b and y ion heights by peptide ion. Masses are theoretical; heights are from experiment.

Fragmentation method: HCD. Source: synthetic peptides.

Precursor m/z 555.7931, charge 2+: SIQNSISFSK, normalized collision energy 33
(910.463,100) "y8"
(201.123,99) "b2"
(468.245,92) "y4"
(782.404,71) "y7"
(147.113,62) "y1"
(668.361,38) "y6"
(234.145,27) "y2"
(581.329,26) "y5"
(381.213,19) "y3"

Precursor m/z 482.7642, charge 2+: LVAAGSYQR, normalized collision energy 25
(752.369,100) "y7"
(213.160,63) "b2"
(610.294,28) "y5"
(681.331,22) "y6"
(284.197,20) "b3"
(376.688,6) "y7++"
(851.437,4) "y8"
(553.273,4) "y4"
(355.234,4) "b4"
(426.222,3) "y8++"
(466.241,2) "y3"
(175.119,2) "y1"
(341.169,2) "y6++"
(303.178,1) "y2"
(305.651,1) "y5++"
(412.255,1) "b5"
(499.287,1) "b6"
(790.409,1) "b8"
(277.140,1) "y4++"
(662.351,1) "b7"

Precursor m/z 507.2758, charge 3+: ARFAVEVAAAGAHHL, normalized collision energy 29
(674.362,100) "b6"
(676.353,48) "y7"
(605.315,48) "y6"
(534.278,47) "y5"
(773.430,47) "b7"
(747.390,33) "y8"
(387.219,31) "b7++"
(844.468,28) "b8"
(422.737,24) "b8++"
(269.161,21) "y2"
(132.102,17) "y1"
(915.505,17) "b9"
(545.319,17) "b5"
(488.254,17) "y10++"
(338.680,17) "y7++"
(303.161,16) "y6++"
(337.685,15) "b6++"
(406.220,12) "y3"
(374.198,9) "y8++"
(446.251,8) "b4"
(458.256,7) "b9++"
(267.643,6) "y5++"
(477.257,5) "y4"
(846.458,5) "y9"
(694.863,4) "b14++"
(423.733,3) "y9++"
(573.307,2) "y12++"
(273.163,2) "b5++"

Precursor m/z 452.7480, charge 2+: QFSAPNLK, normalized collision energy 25
(471.293,100) "y4"
(629.362,66) "y6"
(542.330,18) "y5"
(776.430,7) "y7"
(147.113,7) "y1"
(276.134,6) "b2"
(315.184,5) "y6++"
(260.197,5) "y2"
(374.240,3) "y3"
(236.150,2) "y4++"
(645.299,2) "b6"
(758.383,1) "b7"
(388.719,1) "y7++"
(271.668,1) "y5++"
(363.166,1) "b3"

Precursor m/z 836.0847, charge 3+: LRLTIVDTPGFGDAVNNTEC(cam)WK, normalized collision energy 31
(912.551,100) "b8"
(951.399,97) "y7"
(811.504,92) "b7"
(1066.625,47) "b10"
(1050.467,45) "y8"
(797.851,40) "y14++"
(1293.553,38) "y11"
(696.477,37) "b6"
(837.356,37) "y6"
(493.223,37) "y3"
(597.408,36) "b5"
(147.113,22) "y1"
(723.313,21) "y5"
(333.192,19) "y2"
(1121.504,18) "y9"
(622.265,18) "y4"
(1213.694,17) "b11"
(1236.531,16) "y10"
(693.375,16) "b13++"
(1385.742,13) "b13"
(1456.779,11) "b14"
(728.893,11) "b14++"
(484.324,10) "b4"
(1270.715,8) "b12"
(1497.643,8) "y13"
(476.203,6) "y7++"
(1594.695,6) "y14"
(533.816,6) "b10++"
(270.192,5) "b2"

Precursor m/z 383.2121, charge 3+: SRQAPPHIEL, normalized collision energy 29
(387.704,100) "b7++"
(443.236,93) "b4"
(372.199,88) "b3"
(444.246,43) "b8++"
(508.767,39) "b9++"
(705.393,38) "y6"
(132.102,36) "y1"
(270.648,33) "b5++"
(608.340,31) "y5"
(319.174,30) "b6++"
(244.140,22) "b2"
(774.401,17) "b7"
(186.603,13) "b3++"
(511.287,10) "y4"
(540.289,10) "b5"
(222.122,5) "b4++"
(353.200,3) "y6++"
(637.342,3) "b6"

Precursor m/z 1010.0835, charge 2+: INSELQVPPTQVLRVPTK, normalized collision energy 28
(1235.747,100) "y11"
(618.377,15) "y11++"
(1334.815,11) "y12"
(784.420,10) "b7"
(444.209,9) "b4"
(345.213,8) "y3"
(685.352,8) "b6"
(557.293,6) "b5"
(1462.874,5) "y13"
(1674.954,4) "b15"
(228.134,3) "b2"
(1138.694,3) "y10"
(600.383,3) "y5"
(788.483,2) "y14++"
(713.467,2) "y6"
(315.166,2) "b3"
(896.520,2) "y16++"
(731.941,2) "y13++"
(812.535,2) "y7"
(1575.958,1) "y14"
(147.113,1) "y1"

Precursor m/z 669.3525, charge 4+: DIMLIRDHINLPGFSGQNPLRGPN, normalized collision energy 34
(653.373,100) "y6"
(327.190,49) "y6++"
(611.324,45) "b10++"
(667.866,42) "b11++"
(744.903,33) "b13++"
(767.416,27) "y7"
(556.320,13) "y5"
(443.236,13) "y4"
(818.437,12) "b14++"
(497.761,10) "b8++"
(229.118,10) "b2"
(287.135,10) "y3"
(554.303,8) "b9++"
(360.159,8) "b3"
(954.493,7) "b17++"
(384.212,6) "y7++"
(994.514,6) "b8"
(861.953,5) "b15++"
(230.114,5) "y2"
(890.464,5) "b16++"
(1107.598,5) "b9"
(593.979,4) "b16+++"
(1334.725,4) "b11"
(716.392,4) "b12++"
(473.243,4) "b4"
(133.061,3) "y1"
(857.455,3) "b7"
(1221.641,3) "b10"
(1011.515,2) "b18++"
(574.971,2) "b15+++"
(742.428,1) "b6"
(952.496,1) "y9"
(895.474,1) "y8"
(670.839,1) "y13++"
(815.766,1) "b22+++"
(586.327,1) "b5"
(674.679,1) "b18+++"
(448.241,1) "y8++"
(636.665,1) "b17+++"
(1223.642,1) "y22++"
(784.402,1) "y15++"
(445.580,1) "b11+++"